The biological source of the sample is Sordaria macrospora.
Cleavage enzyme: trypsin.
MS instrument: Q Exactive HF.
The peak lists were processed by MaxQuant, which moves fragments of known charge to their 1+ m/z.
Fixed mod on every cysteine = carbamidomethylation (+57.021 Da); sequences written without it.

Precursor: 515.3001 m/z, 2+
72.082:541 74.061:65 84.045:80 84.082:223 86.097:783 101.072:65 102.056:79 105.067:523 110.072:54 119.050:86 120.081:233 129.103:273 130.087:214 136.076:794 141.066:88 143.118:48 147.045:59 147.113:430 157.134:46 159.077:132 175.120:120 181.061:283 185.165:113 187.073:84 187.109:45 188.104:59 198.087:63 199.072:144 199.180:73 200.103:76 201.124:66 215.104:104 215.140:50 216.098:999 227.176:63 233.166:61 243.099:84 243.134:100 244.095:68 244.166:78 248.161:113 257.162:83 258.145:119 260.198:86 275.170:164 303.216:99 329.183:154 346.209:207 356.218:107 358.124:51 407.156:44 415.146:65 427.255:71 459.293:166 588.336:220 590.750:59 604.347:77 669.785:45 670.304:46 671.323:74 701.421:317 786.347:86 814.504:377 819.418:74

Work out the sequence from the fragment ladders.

At charge 2+, a precursor m/z of 515.3001 gives a neutral mass of 1028.586 Da.

With water plus a proton (19.018) as the starting point, the y ladder from the C-terminus reads:
y1 147.113: +128.095 = K
y2 275.170: +128.057 = Q
y3 346.209: +71.039 = A
y4 459.293: +113.084 = L/I
y5 588.336: +129.043 = E
y6 701.421: +113.085 = L/I
y7 814.504: +113.083 = L/I
Gap between the last y ion and the whole peptide (MH+): 215.09 = a gap that could be N + T, or Q + S

b series from the N-terminal end, starting value H+ (1.007):
b2 216.098: +215.091 = a gap that could be N + T, or Q + S
b3 329.183: +113.085 = L/I

These steps get as far as (215.091 Da)LLELAQK, leaving the gaps open. L = Leu or Ile.

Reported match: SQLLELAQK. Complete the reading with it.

SQ accounts for the 215.091 gap (calc. 215.091).
Total: 1028.587 Da calculated, 1028.586 Da from the precursor.

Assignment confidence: 99%
Labelled peaks: 147.11: y1, 275.17: y2, 346.21: y3, 459.29: y4, 588.34: y5, 701.42: y6, 814.50: y7, 216.10: b2, 329.18: b3, 129.10: y1-H2O, 130.09: y1-NH3, 257.16: y2-H2O, 258.15: y2-NH3, 198.09: b2-H2O, 199.07: b2-NH3, 188.10: a2, 199.18: LL-CO internal, 200.10: AQ internal, 215.14: LE-CO internal, 227.18: LL internal, 243.13: LE internal, 356.22: LLE internal, 427.26: LELA internal, 84.05: immonium E-H2O, 84.08: immonium K-NH3, 86.10: immonium L/I, 101.07: immonium Q, 102.06: immonium E